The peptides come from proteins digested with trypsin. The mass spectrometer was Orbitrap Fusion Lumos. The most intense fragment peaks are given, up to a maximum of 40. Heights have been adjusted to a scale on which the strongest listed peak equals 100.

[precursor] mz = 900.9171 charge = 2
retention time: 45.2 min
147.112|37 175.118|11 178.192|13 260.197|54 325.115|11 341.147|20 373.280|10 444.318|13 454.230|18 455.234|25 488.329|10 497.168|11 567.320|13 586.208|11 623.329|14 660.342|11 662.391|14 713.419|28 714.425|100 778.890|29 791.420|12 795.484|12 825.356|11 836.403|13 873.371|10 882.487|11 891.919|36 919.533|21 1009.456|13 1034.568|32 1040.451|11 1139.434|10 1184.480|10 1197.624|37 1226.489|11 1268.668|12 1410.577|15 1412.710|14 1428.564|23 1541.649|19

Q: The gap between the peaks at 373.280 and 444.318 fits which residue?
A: The distance between the peaks is 71.038, which fits the residue mass of alanine (A), 71.037.

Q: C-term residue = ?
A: The residue is lysine (K).

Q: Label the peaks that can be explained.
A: 147.112 -> y1 +K; 260.197 -> y2 +I; 373.280 -> y3 +I; 444.318 -> y4 +A; 662.391 -> y6 +SM; 791.420 -> y7 +E; 919.533 -> y8 +K; 1034.568 -> y9 +D; 1197.624 -> y10 +Y; 1268.668 -> y11 +A; 1412.710 -> y13 +GS; 778.890 -> y15(2+) +GS; 836.403 -> y16(2+) +D; 1139.434 -> b11; 1226.489 -> b12 +S; 1428.564 -> b14 +MA; 1541.649 -> b15 +I; 586.208 -> b7-H2O; 891.919 -> parent-H2O(2+)

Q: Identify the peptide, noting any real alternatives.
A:
- EDGSGSAYDKESMAIIK - very high, 99%

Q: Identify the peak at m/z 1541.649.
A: The annotation at m/z 1541.649 is b15, which stands for the first 15 residues (EDGSGSAYDKESMAI), charge 1+.

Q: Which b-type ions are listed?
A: b11, b12, b14 and b15.

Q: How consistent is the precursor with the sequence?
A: The theoretical value, m/z 900.9196, yields a relative error of -2.8 ppm.